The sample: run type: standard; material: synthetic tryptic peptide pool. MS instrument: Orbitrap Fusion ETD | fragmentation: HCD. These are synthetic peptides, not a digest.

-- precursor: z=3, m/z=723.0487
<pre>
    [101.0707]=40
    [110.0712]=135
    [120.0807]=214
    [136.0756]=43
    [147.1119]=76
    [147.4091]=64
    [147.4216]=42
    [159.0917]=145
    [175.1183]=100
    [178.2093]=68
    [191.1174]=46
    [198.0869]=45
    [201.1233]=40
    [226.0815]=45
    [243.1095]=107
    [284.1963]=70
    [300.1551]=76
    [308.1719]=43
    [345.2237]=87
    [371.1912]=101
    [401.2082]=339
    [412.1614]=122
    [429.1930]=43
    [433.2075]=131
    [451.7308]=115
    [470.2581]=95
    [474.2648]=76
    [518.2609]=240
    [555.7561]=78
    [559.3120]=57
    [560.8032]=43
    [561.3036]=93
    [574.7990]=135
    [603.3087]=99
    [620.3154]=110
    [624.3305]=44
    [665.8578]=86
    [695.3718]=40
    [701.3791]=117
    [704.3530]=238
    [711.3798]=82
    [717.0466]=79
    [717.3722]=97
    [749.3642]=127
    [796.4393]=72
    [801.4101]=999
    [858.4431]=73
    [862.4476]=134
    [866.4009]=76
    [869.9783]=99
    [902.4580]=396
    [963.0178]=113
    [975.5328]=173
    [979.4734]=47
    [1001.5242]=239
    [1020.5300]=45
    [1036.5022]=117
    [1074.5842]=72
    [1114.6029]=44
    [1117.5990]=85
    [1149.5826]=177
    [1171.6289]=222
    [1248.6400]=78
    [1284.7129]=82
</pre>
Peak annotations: 101.07 = a(1)+ | 110.07 = immonium H | 120.08 = immonium F | 159.09 = immonium W | 175.12 = y(1)+ | 201.12 = int VT | 226.08 = b(2)-NH3+ | 243.11 = b(2)+ | 284.20 = int LGL | 300.16 = int TPT | 308.17 = int LGH | 345.22 = y(3)+ | 401.21 = y(7)++ | 412.16 = b(3)-NH3+ | 429.19 = b(3)+ | 433.21 = b(7)-H2O++ | 451.73 = y(8)++ | 474.26 = y(4)+ | 518.26 = b(9)-H2O++ | 574.80 = b(10)-H2O++ | 603.31 = y(5)+ | 624.33 = b(11)-H2O++ | 704.35 = y(6)+ | 711.38 = y(13)++ | 717.05 = parent-H2O+++ | 717.37 = parent-NH3+++ | 796.44 = y(15)++ | 801.41 = y(7)+ | 866.40 = b(7)-NH3+ | 869.98 = y(16)++ | 902.46 = y(8)+ | 963.02 = y(17)++ | 979.47 = b(8)-NH3+ | 1001.52 = y(9)+ | 1036.50 = b(9)-NH3+ | 1114.60 = y(10)+ | 1149.58 = b(10)-NH3+ | 1171.63 = y(11)+ | 1248.64 = b(11)-NH3+ | 1284.71 = y(12)+
Rank 1: QNWFLGHLGLVTPTEEGLR - 0.99
Calculated monoisotopic mass: 2166.1222 Da; Intensity explained: 75%; Bonds covered: 15 of 18; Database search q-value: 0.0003; Order taken from the database: Q1-N2, L5-G6, G17-L18